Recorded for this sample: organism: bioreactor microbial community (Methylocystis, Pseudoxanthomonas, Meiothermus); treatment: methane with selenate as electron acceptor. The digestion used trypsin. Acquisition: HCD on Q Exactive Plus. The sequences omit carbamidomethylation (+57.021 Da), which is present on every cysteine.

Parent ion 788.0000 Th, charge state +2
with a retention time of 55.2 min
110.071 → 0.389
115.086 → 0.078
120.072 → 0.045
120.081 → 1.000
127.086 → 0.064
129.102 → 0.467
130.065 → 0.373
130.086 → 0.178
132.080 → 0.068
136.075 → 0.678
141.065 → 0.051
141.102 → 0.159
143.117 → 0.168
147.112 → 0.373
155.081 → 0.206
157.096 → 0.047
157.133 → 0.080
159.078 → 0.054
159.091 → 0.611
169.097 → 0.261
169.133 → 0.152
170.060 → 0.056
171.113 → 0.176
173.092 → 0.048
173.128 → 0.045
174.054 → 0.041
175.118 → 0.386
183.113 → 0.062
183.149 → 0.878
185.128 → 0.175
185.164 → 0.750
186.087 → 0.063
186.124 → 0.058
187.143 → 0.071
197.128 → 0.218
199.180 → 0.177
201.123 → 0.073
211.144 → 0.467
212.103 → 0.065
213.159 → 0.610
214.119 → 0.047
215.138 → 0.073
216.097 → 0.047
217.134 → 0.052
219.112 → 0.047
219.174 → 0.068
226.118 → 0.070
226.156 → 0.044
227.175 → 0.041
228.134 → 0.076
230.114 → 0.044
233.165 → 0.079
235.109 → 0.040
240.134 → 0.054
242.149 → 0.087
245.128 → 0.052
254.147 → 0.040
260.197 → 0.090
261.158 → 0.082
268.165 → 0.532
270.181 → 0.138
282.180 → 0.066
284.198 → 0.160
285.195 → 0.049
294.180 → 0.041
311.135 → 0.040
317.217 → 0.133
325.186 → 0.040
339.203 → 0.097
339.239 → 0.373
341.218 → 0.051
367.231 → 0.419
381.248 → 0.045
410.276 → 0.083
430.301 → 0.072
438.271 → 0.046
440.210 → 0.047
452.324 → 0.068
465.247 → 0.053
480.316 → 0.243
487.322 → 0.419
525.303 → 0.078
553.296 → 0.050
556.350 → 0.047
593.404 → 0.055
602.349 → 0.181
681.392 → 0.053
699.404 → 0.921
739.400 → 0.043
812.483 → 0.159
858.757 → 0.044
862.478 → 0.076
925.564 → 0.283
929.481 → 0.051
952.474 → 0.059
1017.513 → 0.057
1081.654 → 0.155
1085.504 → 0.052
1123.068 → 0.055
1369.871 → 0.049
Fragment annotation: 129.102 -> y1-H2O+, 130.086 -> y1-NH3+, 147.112 -> y1+, 185.164 -> a2+, 213.159 -> b2+, 228.134 -> int(GLG), 260.197 -> y2+, 268.165 -> int(PLG), 270.181 -> int(LGV), 282.180 -> int(IAP), 284.198 -> b3+, 317.217 -> y3+, 339.203 -> int(APLG), 341.218 -> int(GLGL), 367.231 -> int(PLGV), 381.248 -> b4+, 430.301 -> y4+, 440.210 -> int(PN[+0.9840]GLG), 480.316 -> int(PLGVL), 487.322 -> y5+, 553.296 -> int(PN[+0.9840]GLGL), 593.404 -> int(PLGVLL), 602.349 -> y6+, 699.404 -> y7+, 812.483 -> y8+, 925.564 -> y9+, 1081.654 -> y11+
Best match: VIAPLGVLLPN[+0.9840]GLGLK
Certainty: confident
Theoretical neutral mass: 1573.9807 Da
Error: +3.0 ppm
Matched intensity: 40%
Bond coverage: 13 of 15
Observed mass: 1573.985 Da